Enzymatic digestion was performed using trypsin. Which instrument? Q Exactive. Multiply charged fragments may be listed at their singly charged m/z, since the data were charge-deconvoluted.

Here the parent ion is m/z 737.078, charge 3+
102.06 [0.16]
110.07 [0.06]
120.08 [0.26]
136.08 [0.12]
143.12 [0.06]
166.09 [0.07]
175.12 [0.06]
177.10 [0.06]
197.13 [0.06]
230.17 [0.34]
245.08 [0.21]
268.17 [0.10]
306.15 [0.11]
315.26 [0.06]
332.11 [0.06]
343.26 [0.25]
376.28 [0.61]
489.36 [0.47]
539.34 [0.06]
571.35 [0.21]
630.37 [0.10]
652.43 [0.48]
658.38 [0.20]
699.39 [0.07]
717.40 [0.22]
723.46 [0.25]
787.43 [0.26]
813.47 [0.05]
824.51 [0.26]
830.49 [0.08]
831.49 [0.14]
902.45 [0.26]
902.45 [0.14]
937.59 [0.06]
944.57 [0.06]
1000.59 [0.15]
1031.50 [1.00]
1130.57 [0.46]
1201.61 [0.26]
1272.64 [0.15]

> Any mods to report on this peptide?
Yes. Modification list: a TMT 6/10/11-plex tag on the N-terminus and a TMT 6/10/11-plex tag on K16.

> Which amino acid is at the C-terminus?
Lysine (K)

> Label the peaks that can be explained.
102.06: imm(E)
136.08: imm(Y)
230.17: intact tag
245.08: ED internal
315.26: a1
332.11: SED internal
343.26: b1
376.28: y1
489.36: y2
571.35: b3
652.43: y3
658.38: b4
723.46: y4
787.43: b5
824.51: y5
902.45: b6
937.59: y6
1031.50: b7
1130.57: b8
1201.61: b9
1272.64: b10

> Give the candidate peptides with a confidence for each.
{"(+229.16)-LPMSEDEVAALTAYIK(+229.16)": "99%"}

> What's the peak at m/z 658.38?
m/z 658.38 is assigned as b4, that is, the first 4 residues (LPMS), charge 1+.

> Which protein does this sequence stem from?
cytochrome-c oxidase (coxM, Q0JZI0), residues 366 to 381.

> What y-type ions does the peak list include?
y1, y2, y3, y4, y5 and y6.

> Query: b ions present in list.
b1, b3, b4, b5, b6, b7, b8, b9 and b10.